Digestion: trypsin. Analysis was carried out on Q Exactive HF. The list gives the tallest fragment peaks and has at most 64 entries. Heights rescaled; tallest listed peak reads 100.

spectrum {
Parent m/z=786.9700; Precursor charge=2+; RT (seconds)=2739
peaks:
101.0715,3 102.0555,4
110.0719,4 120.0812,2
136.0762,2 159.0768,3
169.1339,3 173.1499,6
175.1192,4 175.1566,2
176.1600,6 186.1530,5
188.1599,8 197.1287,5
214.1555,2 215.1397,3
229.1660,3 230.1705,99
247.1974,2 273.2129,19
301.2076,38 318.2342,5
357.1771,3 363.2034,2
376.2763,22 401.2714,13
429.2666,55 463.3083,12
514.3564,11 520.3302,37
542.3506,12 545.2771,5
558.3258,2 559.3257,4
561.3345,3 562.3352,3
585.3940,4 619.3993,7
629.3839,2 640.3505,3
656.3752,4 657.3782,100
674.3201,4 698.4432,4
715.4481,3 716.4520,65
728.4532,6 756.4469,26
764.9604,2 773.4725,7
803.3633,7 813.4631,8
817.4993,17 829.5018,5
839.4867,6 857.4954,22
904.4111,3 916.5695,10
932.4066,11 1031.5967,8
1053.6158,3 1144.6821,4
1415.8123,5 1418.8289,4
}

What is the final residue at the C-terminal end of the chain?
Lysine, written K.

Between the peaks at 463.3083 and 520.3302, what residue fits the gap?
The peaks are 57.0219 apart, matching glycine (G) with residue mass 57.0215.

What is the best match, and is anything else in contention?
[+229.1629]-AQIDVTPVGSK[+229.1629] (fairly confident, 90%)

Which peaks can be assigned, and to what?
657.3782 -> b4, 230.1705 -> tag ion, 716.4520 -> y5, 429.2666 -> b2, 301.2076 -> b1, 520.3302 -> y3, 756.4469 -> b5, 857.4954 -> b6, 376.2763 -> y1, 273.2129 -> a1, 817.4993 -> y6, 401.2714 -> a2, 542.3506 -> b3, 463.3083 -> y2, 514.3564 -> a3, 916.5695 -> y7, 1031.5967 -> y8, 619.3993 -> y4, 728.4532 -> a5, 839.4867 -> b6-H2O, 829.5018 -> a6, 197.1287 -> int. PV, 698.4432 -> y5-H2O, 1144.6821 -> y9, 169.1339 -> int. PV-CO, 1053.6158 -> b8, 357.1771 -> int. QID, 640.3505 -> b4-NH3, 101.0715 -> imm. Q, 629.3839 -> a4

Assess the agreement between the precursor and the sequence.
Calculation gives m/z 786.9717, hence an error of -2.2 ppm.